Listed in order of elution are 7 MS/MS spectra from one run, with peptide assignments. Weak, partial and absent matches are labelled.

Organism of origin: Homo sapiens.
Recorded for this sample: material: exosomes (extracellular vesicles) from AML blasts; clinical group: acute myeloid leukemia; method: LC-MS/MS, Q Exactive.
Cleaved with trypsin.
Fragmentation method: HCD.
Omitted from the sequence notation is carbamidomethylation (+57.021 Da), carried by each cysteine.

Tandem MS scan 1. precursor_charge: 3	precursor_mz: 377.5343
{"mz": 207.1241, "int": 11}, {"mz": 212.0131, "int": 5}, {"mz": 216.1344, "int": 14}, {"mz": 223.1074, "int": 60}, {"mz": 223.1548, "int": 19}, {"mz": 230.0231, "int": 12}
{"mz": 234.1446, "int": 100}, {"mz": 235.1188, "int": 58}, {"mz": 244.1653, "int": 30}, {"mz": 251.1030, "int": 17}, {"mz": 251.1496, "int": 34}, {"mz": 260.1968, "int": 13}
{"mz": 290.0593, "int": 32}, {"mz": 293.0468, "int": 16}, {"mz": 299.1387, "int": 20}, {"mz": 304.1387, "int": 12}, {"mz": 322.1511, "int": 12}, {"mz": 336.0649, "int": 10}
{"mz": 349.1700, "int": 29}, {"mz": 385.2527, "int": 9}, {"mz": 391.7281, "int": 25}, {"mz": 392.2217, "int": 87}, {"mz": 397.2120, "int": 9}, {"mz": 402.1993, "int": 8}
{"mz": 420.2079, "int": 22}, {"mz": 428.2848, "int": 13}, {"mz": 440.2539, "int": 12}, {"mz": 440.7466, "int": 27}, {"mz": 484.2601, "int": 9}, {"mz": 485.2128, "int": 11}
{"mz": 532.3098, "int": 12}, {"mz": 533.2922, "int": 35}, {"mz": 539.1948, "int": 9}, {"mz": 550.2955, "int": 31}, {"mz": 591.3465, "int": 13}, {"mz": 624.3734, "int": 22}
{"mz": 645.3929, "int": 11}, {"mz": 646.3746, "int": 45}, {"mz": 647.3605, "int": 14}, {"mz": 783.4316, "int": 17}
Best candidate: YSPHLLAN[+0.9840]SK
Confidence: very high, 99%
Labelled peaks:
207.1241: PH-CO internal
216.1344: y2-H2O
223.1074: a2
223.1548: HL-CO internal
234.1446: y2
235.1188: PH internal
251.1030: b2
251.1496: HL internal
304.1387: SPH-H2O internal
322.1511: SPH internal
349.1700: y3
392.2217: y7^2
402.1993: y4-H2O
420.2079: y4
440.7466: y8^2
484.2601: y9^2
485.2128: b4
533.2922: y5
646.3746: y6
783.4316: y7

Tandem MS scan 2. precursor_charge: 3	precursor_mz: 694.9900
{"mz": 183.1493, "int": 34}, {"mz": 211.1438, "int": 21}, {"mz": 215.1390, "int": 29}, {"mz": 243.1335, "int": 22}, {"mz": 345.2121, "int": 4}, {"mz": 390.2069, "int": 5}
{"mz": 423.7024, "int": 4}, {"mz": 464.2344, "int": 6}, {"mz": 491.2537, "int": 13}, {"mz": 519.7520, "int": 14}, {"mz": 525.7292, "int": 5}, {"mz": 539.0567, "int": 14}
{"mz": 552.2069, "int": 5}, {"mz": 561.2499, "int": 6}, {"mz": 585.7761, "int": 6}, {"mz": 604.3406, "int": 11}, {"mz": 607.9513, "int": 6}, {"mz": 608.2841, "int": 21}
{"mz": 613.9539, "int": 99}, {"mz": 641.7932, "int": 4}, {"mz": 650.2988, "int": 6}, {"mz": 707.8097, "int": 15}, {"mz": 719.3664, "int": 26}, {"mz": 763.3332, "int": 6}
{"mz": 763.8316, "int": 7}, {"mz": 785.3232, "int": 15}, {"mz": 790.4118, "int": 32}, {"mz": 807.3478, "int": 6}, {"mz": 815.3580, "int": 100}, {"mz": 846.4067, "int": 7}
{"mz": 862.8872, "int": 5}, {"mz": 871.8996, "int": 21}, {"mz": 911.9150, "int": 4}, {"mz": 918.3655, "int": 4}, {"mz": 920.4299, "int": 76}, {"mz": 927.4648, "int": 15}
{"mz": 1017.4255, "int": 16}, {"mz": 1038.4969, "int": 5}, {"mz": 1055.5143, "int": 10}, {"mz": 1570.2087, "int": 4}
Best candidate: LEPLSQDEDQHADLTQSR selected as M+1
Confidence: high, 90%
Labelled peaks:
183.1493: PL-CO internal
211.1438: PL internal
215.1390: a2
243.1335: b2
390.2069: y3
464.2344: y8^2
491.2537: y4
519.7520: y9-NH3^2
585.7761: y10^2
604.3406: y5
613.9539: y16^3
641.7932: y11-NH3^2
650.2988: y11^2
707.8097: y12^2
719.3664: y6
763.3332: y13-NH3^2
763.8316: y13-NH3^2 isotope
790.4118: y7
815.3580: y14^2
862.8872: y15-H2O^2
871.8996: y15^2
911.9150: y16-NH3^2
920.4299: y16^2
927.4648: y8
1038.4969: y9-NH3
1055.5143: y9

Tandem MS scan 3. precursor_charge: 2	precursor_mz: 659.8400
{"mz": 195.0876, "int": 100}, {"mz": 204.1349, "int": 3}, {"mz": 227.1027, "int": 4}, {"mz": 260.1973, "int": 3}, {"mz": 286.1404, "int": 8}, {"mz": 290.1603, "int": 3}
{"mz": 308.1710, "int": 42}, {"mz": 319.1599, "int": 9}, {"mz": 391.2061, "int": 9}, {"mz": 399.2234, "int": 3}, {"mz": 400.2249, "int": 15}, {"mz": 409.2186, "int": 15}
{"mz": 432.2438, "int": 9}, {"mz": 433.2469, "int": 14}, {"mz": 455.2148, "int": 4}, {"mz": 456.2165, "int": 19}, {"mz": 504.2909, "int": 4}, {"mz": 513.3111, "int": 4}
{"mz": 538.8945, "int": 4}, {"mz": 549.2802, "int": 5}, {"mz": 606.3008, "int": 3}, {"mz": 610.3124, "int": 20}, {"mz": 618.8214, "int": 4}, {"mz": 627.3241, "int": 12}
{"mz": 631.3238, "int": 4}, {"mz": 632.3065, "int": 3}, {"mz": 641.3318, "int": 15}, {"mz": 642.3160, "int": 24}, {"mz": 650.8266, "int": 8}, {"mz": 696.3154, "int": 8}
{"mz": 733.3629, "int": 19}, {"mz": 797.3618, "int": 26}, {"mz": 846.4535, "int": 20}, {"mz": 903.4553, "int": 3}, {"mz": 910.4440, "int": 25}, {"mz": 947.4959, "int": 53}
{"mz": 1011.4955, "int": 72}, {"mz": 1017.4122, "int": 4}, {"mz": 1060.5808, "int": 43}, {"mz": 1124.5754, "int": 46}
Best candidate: GHLTLTM[+15.9949]LCTR
Confidence: very high, 99%
Labelled peaks:
195.0876: b2
290.1603: b3-H2O
308.1710: b3
391.2061: b4-H2O
409.2186: b4
504.2909: b5-H2O
549.2802: y4
631.3238: y10^2
650.8266: prec-H2O^2
696.3154: y5
733.3629: y6-CH4SO
797.3618: y6
846.4535: y7-CH4SO
910.4440: y7
947.4959: y8-CH4SO
1011.4955: y8
1060.5808: y9-CH4SO
1124.5754: y9

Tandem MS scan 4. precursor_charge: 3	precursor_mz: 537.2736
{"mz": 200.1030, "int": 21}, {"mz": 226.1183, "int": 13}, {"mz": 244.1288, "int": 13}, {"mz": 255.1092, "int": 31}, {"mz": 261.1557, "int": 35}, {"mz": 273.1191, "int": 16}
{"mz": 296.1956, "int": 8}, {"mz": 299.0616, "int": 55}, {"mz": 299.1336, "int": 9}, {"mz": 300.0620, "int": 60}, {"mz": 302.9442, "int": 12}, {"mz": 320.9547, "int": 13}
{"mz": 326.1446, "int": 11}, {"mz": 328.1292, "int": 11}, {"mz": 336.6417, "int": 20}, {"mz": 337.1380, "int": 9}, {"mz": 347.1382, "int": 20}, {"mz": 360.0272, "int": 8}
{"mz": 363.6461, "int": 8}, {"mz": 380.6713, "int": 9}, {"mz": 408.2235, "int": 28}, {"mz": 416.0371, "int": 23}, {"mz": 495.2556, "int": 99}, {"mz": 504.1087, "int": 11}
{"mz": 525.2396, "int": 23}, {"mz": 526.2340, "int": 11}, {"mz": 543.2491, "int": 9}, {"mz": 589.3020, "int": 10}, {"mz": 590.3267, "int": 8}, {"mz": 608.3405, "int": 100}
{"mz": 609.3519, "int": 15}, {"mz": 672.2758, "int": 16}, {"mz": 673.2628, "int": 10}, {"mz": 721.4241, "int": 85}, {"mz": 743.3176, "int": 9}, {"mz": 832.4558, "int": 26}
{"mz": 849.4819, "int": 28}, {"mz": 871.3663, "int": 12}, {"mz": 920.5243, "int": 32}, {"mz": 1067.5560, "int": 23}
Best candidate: GNTAAQM[+15.9949]AQILSFNK
Confidence: very high, 99%
Labelled peaks:
200.1030: AQ internal
244.1288: y2-NH3
255.1092: b3-H2O
261.1557: y2
273.1191: b3
326.1446: b4-H2O
347.1382: AQM[+15.9949] internal
408.2235: y3
495.2556: y4
525.2396: b6-H2O
543.2491: b6
589.3020: y10-H2O^2
590.3267: y5-H2O
608.3405: y5
672.2758: b7-H2O
673.2628: b7-NH3
721.4241: y6
743.3176: b8-H2O
832.4558: y7-NH3
849.4819: y7
871.3663: b9-H2O
920.5243: y8
1067.5560: y9

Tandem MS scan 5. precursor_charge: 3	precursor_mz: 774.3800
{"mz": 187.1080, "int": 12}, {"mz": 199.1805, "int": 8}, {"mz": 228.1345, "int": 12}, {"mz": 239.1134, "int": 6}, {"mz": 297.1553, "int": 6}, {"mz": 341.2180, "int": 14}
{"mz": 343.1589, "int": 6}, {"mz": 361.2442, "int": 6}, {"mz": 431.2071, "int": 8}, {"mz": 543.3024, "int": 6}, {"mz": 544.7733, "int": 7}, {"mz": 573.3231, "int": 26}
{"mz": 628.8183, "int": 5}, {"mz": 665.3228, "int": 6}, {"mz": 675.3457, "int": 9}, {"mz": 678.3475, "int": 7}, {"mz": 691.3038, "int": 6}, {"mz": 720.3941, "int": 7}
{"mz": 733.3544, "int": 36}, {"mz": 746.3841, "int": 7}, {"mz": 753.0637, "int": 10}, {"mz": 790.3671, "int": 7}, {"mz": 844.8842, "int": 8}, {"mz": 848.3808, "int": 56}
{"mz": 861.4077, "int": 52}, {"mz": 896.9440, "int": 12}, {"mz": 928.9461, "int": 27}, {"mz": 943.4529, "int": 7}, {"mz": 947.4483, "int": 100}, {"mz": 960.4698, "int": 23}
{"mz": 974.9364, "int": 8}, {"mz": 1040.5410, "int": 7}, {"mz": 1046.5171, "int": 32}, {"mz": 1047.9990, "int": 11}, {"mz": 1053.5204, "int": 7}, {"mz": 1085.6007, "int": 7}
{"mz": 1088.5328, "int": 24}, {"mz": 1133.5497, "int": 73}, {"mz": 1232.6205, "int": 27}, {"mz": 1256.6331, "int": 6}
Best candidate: GLKDNFADVQVSVVDCPDLTK selected as M+1
Confidence: high, 90%
Labelled peaks:
187.1080: VS internal
228.1345: VQ internal
343.1589: DVQ internal
361.2442: y3
431.2071: b8^2
544.7733: b10^2
573.3231: y5
628.8183: b12-H2O^2
675.3457: b6
678.3475: b13-H2O^2
733.3544: y6
746.3841: b7
848.3808: y7
861.4077: b8
896.9440: y16^2
943.4529: b9-NH3
947.4483: y8
960.4698: b9
1046.5171: y9
1088.5328: b10
1133.5497: y10
1232.6205: y11
1256.6331: b12-H2O

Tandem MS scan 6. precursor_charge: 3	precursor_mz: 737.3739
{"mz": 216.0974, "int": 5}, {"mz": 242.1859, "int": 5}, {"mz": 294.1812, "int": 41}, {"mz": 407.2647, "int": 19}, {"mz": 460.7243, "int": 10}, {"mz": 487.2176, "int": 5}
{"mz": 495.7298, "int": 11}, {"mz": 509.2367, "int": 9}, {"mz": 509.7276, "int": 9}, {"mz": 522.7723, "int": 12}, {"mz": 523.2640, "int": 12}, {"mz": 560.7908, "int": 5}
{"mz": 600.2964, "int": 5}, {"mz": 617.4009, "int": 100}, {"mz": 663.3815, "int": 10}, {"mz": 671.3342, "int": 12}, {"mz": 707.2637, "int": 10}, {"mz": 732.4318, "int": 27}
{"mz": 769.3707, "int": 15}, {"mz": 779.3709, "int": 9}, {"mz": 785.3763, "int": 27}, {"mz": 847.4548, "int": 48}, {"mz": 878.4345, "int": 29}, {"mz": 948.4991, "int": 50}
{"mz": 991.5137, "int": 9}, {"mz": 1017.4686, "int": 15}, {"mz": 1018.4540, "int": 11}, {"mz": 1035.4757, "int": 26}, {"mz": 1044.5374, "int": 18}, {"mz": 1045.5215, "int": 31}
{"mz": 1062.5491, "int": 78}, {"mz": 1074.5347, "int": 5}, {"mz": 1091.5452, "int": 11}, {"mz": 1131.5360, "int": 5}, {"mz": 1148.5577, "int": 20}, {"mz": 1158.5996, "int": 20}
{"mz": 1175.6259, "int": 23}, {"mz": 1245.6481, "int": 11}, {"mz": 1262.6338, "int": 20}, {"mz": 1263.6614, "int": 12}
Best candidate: LKN[+0.9840]DQANYSLNTDDPLIFK
Confidence: moderate, 70%
Other candidates: LKNDQ[+0.9840]ANYSLNTDDPLIFK [very low, 30%]
Too few site-determining ions to place the modification firmly.
Labelled peaks under the best match:
216.0974: NT internal
242.1859: b2
294.1812: y2
407.2647: y3
487.2176: KN[+0.9840]DQ internal
509.2367: b9-H2O^2
509.7276: b9-NH3^2
522.7723: y9-H2O^2
523.2640: y9-NH3^2
600.2964: b5
617.4009: y5
671.3342: b6
732.4318: y6
785.3763: b7
847.4548: y7
948.4991: y8
1017.4686: b9-H2O
1018.4540: b9-NH3
1035.4757: b9
1044.5374: y9-H2O
1045.5215: y9-NH3
1062.5491: y9
1131.5360: b10-NH3
1148.5577: b10
1158.5996: y10-NH3
1175.6259: y10

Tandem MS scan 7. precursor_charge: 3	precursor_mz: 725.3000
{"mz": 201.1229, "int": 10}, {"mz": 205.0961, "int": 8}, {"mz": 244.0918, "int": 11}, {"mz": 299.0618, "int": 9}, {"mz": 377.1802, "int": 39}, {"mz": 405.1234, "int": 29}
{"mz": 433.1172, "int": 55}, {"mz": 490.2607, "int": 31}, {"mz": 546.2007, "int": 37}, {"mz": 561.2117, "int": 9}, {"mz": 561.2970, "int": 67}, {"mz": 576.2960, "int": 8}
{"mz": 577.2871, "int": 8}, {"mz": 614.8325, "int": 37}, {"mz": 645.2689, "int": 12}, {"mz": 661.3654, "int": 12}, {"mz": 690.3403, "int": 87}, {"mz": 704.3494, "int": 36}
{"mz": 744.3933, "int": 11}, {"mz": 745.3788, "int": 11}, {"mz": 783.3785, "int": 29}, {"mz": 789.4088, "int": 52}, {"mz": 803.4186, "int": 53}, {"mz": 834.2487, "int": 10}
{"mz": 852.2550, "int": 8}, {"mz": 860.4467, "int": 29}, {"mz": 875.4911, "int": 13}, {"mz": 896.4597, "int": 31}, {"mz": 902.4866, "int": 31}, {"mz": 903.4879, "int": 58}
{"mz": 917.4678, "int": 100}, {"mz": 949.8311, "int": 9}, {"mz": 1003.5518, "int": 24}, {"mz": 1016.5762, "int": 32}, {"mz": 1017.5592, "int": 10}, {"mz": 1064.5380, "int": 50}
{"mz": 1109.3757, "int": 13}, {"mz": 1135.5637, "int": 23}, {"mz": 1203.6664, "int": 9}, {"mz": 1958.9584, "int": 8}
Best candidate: DQGSCGSCWAFGAVEAISDR selected as M+1
Confidence: high, 90%
Labelled peaks:
201.1229: IS internal
205.0961: FG internal
244.0918: b2
377.1802: y3
490.2607: y4
561.2970: y5
690.3403: y6
789.4088: y7
834.2487: b8-H2O
852.2550: b8
860.4467: y8
917.4678: y9
1064.5380: y10
1109.3757: b10
1135.5637: y11